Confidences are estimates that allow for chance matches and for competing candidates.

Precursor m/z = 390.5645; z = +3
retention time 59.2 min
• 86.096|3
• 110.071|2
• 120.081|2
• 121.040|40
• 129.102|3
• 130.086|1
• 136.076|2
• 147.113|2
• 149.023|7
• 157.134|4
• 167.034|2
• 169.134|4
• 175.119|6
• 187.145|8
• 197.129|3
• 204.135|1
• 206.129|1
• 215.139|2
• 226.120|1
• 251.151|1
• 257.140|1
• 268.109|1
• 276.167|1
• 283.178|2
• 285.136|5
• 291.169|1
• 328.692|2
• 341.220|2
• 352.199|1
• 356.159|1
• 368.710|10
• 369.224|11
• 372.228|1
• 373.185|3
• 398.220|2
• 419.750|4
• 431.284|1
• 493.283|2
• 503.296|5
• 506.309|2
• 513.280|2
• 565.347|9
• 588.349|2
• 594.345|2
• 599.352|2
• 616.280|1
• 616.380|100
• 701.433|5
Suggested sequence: ALFHLAQNKK
Assignment confidence: probable
PTMs: none | Chemical formula: C54H88N16O13 | Explained intensity: 11% | Measured neutral mass: 1168.672 Da
What each peak is:
mz,ion
147.113,y1
588.349,y5
701.433,y6
419.750,y7(2+)
493.283,y8(2+)
129.102,y1-H2O
130.086,y1-NH3
372.228,y3-NH3
157.134,a2
86.096,Imm-L/I
110.071,Imm-H
120.081,Imm-F

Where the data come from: Sample details: organism: Saccharomyces cerevisiae. The sample was digested using trypsin. Fragmentation was carried out by HCD.